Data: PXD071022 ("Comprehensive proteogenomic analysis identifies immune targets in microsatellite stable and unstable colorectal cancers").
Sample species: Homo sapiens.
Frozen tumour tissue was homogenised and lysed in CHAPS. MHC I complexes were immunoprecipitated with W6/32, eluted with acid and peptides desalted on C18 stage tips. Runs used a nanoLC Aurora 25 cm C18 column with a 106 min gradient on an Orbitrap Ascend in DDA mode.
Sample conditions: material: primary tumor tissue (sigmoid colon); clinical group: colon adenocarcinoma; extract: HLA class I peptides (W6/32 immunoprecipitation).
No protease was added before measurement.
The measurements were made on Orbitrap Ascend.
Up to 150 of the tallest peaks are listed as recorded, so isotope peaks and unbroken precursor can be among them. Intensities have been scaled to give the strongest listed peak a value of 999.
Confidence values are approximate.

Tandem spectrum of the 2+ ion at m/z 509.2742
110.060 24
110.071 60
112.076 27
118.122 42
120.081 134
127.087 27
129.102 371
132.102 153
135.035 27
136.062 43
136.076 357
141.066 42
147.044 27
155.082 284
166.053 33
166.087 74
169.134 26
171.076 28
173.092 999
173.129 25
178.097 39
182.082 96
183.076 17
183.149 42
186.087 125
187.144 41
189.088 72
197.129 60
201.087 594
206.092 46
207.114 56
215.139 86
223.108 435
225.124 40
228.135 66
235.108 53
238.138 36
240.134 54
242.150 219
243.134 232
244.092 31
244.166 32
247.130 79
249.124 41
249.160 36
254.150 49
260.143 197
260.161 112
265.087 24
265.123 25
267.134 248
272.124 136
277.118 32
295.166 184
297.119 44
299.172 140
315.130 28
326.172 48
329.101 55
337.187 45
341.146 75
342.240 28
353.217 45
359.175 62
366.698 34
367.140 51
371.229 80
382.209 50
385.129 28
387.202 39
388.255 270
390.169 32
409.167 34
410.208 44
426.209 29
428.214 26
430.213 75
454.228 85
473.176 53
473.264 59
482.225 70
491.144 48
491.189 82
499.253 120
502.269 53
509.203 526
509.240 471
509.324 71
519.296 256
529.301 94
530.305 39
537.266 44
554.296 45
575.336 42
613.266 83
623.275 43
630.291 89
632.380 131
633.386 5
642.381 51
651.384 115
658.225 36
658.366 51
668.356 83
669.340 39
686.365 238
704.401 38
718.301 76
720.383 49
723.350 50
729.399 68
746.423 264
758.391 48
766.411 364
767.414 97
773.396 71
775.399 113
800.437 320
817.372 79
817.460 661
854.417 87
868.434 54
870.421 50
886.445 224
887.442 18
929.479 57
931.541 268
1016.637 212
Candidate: AEANLMKQL (prob. 0.99)
Mods: none
Formula: C43H76N12O14S
Theoretical neutral mass: 1016.5325 Da
Backbone bonds with an ion: 7 of 8
Source protein: Tyrosine-protein kinase Lck (LCK, P06239)
Precursor neutral mass: 1016.534 Da
Fragment ions: a2 (173.09); y7 (817.46); b2 (201.09); y7-NH3 (800.44); y3 (388.26); y6 (746.42); y4 (519.30); y2-NH3 (243.13); b8 (886.45); y2-H2O (242.15); int(MK) (260.14); y1 (132.10); int(ANL) (299.17); b3 (272.12); y5 (632.38); int(AN) (186.09); b5 (499.25); y2 (260.16); b6 (630.29); b6-NH3 (613.27); y3-NH3 (371.23); int(ANLM) (430.21); b5-NH3 (482.23); y6-NH3 (729.40); int(NL) (228.14); int(NLM) (359.18); y8-NH3 (929.48); b8-H2O (868.43); y4-NH3 (502.27); b7 (758.39); int(EAN-H2O) (297.12); int(EAN) (315.13); int(EANL) (428.21); b8 13C (887.44); b2-H2O (183.08); y5 13C (633.39)